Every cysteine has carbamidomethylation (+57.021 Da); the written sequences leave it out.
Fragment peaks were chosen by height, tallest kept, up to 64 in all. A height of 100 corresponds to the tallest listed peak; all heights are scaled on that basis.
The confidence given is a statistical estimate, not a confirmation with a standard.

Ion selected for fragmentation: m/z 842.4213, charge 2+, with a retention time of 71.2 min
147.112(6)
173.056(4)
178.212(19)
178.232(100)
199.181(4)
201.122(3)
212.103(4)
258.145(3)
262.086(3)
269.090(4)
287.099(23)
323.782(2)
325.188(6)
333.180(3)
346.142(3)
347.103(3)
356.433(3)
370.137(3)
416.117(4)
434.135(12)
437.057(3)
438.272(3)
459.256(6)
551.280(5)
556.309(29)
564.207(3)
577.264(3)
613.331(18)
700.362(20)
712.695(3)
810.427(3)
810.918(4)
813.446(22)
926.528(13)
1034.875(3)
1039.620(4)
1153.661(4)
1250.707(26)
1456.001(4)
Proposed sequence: DGNM[Oxidation]PNLILSGPPGTGK (very strong)
Mods: oxidation on M4
Molecular formula: C71H118N20O25S
Calculated monoisotopic mass: 1682.8298 Da
Backbone bonds with an ion: 12 of 16
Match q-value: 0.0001
From protein: Replication factor C subunit 2 (RFC2, Q9CAM7)
Position in protein: 45-61
Protein's organism: Arabidopsis thaliana
Order taken from the database: D1-G2, P13-G16
Peak labels: 556.31 [y6+] | 1250.71 [y13+] | 287.10 [b3+] | 813.45 [y9+] | 700.36 [y8+] | 613.33 [y7+] | 926.53 [y10+] | 434.14 [b4+] | 325.19 [int. PNL] | 147.11 [y1+] | 459.26 [y5+] | 416.12 [b4-H2O+] | 1039.62 [y11+] | 1153.66 [y12+] | 212.10 [int. PN] | 173.06 [b2+] | 269.09 [b3-H2O+] | 201.12 [int. LS] | 438.27 [int. PNLI] | 370.14 [b4-CH4SO+] | 810.43 [precursor-CH4SO++] | 258.15 [int. LSG] | 262.09 [int. NM[Oxidation]]

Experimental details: The analysed material came from Arabidopsis thaliana. Sample details: strain: Col-0; method: IP-MS, 140 min gradient, Orbitrap. Peptides were generated by digestion with trypsin. Fragmentation technique: HCD.